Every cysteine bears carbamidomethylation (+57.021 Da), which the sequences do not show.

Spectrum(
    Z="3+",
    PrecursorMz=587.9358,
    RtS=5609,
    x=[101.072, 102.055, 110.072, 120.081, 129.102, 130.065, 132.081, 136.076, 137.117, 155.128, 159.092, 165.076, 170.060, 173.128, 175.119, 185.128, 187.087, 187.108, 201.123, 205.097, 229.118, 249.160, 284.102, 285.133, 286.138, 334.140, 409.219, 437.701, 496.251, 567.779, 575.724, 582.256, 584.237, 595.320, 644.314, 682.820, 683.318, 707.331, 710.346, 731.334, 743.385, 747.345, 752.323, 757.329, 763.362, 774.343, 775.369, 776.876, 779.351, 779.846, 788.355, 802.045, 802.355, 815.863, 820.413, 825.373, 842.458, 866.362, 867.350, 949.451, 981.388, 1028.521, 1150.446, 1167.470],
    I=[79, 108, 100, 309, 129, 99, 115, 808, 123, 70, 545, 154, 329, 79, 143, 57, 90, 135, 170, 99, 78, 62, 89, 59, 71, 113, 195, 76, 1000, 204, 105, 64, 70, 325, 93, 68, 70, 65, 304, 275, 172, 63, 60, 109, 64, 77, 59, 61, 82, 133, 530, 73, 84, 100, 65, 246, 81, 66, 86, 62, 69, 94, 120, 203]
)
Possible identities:
  WNTRESYDDVSSFR | 0.99
PTMs: none
Intensity explained: 60%
Observed mass: 1760.786 Da
Order taken from the database: T3-Y7, S12-F13
Identified fragments: y4 (496.251), immonium Y (136.076), immonium W (159.092), y13++ (788.355), y5 (595.320), immonium F (120.081), y6 (710.346), y12++ (731.334), y7 (825.373), b9 (1167.470), y3 (409.219), y1 (175.119), internal VS (187.108), y13-NH3++ (779.846), b9-NH3 (1150.446), b6-NH3 (757.329), immonium E (102.055), b9-NH3++ (575.724), b2-NH3 (284.102), y13-H2O++ (779.351), b9++ (584.237), precursor-NH3+++ (582.256)

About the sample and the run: The sample was prepared from Homo sapiens. Sample conditions: material: FFPE prostate tissue; extract: whole cell protein extract; method: super-SILAC spike-in, SAX fractionation, Q Exactive. The sample was digested using trypsin. Note that fragmentation was by HCD.